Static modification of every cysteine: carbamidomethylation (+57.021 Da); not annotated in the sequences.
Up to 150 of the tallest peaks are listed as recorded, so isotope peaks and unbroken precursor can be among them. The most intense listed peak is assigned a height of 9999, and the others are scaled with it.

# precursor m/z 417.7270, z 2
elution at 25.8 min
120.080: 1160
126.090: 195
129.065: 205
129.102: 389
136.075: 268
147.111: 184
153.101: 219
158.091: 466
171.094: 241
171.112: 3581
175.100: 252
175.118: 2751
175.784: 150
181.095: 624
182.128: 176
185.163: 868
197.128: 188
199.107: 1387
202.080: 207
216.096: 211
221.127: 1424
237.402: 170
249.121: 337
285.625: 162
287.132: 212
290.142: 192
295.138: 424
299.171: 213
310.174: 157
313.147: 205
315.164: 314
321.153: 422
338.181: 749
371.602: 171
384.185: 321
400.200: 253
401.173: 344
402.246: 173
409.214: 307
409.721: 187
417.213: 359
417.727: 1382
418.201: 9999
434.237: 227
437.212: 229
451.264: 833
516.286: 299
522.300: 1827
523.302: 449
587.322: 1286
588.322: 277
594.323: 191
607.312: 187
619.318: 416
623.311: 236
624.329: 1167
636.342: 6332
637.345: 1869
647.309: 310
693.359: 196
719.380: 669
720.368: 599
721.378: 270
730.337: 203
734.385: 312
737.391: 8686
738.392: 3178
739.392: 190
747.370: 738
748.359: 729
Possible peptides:
1. PTNALYR 99%
Molecular formula: C37H59N11O11 | Theoretical neutral mass: 833.4396 Da | Precursor mass error: -0.1 ppm | Intensity explained: 61% | Protein match: Probable replication factor A 73 kDa subunit (rpa-1, Q19537) | Measured neutral mass: 833.439 Da | Cleavage: one end was not made by the enzyme | Residues whose order the peaks leave open: none
Assignments: 175.118 y(1), 338.181 y(2), 451.264 y(3), 522.300 y(4), 636.342 y(5), 737.391 y(6), 199.107 b(2), 313.147 b(3), 384.185 b(4), 158.091 y(1)-NH3, 321.153 y(2)-NH3, 434.237 y(3)-NH3, 619.318 y(5)-NH3, 719.380 y(6)-H2O, 720.368 y(6)-NH3, 181.095 b(2)-H2O, 295.138 b(3)-H2O, 171.112 a(2), 409.214 prec-NH3++, 417.727 prec++, 216.096 internal-TN, 287.132 internal-TNA, 299.171 internal-NAL, 136.075 Y immonium, 523.302 y(4) isotope, 637.345 y(5) isotope, 738.392 y(6) isotope, 739.392 y(6) 2nd isotope

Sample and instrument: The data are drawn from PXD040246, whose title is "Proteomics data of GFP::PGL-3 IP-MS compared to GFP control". Organism: Caenorhabditis elegans. The sample: material: embryos; treatment: heat stress (26 °C); extract: GFP-Trap immunoprecipitation. Proteins were digested with trypsin. The instrument in this experiment was Orbitrap Exploris 480; ions were fragmented by HCD.